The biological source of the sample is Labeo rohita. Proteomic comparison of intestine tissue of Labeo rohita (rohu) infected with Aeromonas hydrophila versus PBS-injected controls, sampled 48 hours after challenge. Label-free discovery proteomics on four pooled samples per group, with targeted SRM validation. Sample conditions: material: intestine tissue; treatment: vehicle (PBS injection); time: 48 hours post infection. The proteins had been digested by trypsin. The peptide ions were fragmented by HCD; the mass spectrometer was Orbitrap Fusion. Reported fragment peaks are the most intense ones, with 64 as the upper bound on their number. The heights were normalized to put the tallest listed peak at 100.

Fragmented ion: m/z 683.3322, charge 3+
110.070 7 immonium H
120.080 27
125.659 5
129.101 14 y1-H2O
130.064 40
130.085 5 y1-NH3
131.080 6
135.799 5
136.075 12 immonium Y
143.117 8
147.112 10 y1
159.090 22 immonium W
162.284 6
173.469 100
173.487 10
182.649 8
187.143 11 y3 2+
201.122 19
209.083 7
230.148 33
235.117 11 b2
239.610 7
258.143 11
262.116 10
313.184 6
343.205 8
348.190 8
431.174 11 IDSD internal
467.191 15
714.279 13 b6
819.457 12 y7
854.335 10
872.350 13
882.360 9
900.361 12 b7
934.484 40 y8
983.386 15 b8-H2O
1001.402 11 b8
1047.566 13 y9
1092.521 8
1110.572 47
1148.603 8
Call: HPNYDSWTIDSDIMLIK
Confidence: very strong, 99%
Mods: none
Formula: C92H138N22O29S
Calculated mass: 2046.9721 Da
Precursor mass error: +1.3 ppm
Explained intensity: 34%
Bonds covered: 8 of 16
Protein match: trypsin (ROHU_005031, A0A498LRA4)
Taxon: Labeo rohita
Measured neutral mass: 2046.975 Da